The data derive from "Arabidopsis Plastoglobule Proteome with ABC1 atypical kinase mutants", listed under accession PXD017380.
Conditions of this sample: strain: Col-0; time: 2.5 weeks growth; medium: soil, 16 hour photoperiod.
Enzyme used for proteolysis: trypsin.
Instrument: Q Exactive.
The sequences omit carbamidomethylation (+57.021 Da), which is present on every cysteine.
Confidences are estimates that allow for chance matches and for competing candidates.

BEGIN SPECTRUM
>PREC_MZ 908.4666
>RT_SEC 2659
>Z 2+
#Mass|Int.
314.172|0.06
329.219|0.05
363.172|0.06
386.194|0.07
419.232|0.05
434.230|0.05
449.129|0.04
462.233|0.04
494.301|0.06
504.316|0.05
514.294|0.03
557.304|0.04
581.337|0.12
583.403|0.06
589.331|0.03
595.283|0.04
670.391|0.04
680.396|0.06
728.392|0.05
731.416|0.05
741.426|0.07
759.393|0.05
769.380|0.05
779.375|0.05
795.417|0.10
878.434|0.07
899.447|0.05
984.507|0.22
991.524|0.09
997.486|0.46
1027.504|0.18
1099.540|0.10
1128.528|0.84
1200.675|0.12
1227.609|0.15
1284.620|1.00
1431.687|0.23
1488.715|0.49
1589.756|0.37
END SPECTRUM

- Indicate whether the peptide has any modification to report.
  No, nothing to report.

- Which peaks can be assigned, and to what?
  y(3)-H2O (329.219), int(LTGF) (419.232), y(4) (494.301), b(5)-H2O (514.294), y(5) (581.337), b(6) (589.331), b(7)-H2O (670.391), y(6) (680.396), y(7) (795.417), p-H2O++ (899.447), y(9) (997.486), y(10) (1128.528), y(11) (1227.609), y(12) (1284.620), y(13) (1431.687), y(14) (1488.715), y(15) (1589.756)

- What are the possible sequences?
  LLTGFGVMSDDVSFLSK [0.99]

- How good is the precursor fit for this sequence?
  From the calculated m/z, 908.4635, an error of +3.4 ppm follows.

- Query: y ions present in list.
  y4, y5, y6, y7, y9, y10, y11, y12, y13, y14 and y15.